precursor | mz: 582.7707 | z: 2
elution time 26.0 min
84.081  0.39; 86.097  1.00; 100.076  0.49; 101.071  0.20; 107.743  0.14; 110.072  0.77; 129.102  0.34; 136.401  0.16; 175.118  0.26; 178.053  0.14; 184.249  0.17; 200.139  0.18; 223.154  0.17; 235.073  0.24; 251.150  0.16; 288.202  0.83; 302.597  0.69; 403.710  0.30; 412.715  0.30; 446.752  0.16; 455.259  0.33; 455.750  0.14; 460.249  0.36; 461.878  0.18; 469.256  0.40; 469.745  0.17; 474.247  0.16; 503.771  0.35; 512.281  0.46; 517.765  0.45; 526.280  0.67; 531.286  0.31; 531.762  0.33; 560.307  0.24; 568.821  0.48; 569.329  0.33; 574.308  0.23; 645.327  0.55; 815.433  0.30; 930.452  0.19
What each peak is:
175.12 y1
288.20 y2
531.29 y5
645.33 y6
815.43 y8
930.45 y9
235.07 b2
86.10 imm. L/I
Best hit: M(ox)SDGLNGADLR (firm)
Modified residues: oxidation on M1
Monoisotopic mass: 1163.5241 Da
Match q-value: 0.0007
Source protein: AAA+ ATPase domain-containing protein (ASPBRDRAFT_128516, A0A1L9UGN4)
Residues: 338-348
Order not fixed by the main ion series: M1-S2, G4-L5, G7-D9

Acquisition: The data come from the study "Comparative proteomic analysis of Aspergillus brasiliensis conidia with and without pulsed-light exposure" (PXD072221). Sample from Aspergillus brasiliensis CBS 101740. Recorded for this sample: strain: CBS 101740; material: conidia; treatment: untreated control; dose: 0 J/cm2. Proteins were digested with trypsin. MS/MS acquired on Q Exactive HF.